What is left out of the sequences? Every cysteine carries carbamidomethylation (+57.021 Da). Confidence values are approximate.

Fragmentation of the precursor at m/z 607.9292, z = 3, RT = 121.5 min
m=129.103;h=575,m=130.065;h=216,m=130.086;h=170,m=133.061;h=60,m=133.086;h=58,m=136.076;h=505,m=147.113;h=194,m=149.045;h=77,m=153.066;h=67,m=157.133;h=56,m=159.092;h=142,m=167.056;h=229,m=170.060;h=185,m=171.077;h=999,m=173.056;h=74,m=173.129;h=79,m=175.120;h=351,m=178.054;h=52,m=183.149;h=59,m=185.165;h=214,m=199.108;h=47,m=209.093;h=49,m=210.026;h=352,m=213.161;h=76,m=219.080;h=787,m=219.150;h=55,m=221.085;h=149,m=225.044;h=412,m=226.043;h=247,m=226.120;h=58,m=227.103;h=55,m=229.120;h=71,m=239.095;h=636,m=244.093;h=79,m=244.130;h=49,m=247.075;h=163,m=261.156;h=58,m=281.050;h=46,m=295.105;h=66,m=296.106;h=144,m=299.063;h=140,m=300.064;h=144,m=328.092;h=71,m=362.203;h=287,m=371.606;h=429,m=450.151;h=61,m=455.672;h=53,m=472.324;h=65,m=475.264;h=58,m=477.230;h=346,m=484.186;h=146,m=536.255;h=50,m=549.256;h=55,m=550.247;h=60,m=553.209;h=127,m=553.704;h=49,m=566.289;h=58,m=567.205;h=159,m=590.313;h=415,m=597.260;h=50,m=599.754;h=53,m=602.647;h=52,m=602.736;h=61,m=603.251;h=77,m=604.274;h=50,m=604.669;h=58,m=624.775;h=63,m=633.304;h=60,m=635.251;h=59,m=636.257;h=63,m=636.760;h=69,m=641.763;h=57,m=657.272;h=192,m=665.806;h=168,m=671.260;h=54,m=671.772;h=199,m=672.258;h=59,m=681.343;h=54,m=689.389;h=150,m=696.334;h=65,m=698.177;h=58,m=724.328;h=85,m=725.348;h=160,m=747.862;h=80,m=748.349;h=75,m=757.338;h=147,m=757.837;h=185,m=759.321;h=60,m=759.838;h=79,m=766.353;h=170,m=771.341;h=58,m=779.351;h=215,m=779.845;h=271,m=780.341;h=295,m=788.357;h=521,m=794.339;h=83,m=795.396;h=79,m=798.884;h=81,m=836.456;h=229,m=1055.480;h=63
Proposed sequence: DMGSTPDLMFVIDTNK and a calcium ion in place of two protons (+37.947 Da), position not fixed by the fragments - 90%
Neutral mass: 1820.766 Da
Peak identities: a2 at 219.080, y1-H2O at 129.103, y14++ at 788.357, y5 at 590.313, y4 at 477.230, y14-NH3++ iso1 at 780.341, y3 at 362.203, y14-NH3++ at 779.845, y7 at 836.456, y14-H2O++ at 779.351, y1 at 147.113, y1-NH3 at 130.086, y11++ at 665.806, b2 at 247.075, y6 at 689.389, y13++ at 759.838, y2 at 261.156, y2-NH3 at 244.130

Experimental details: Protease used: trypsin. Recorded on Q Exactive.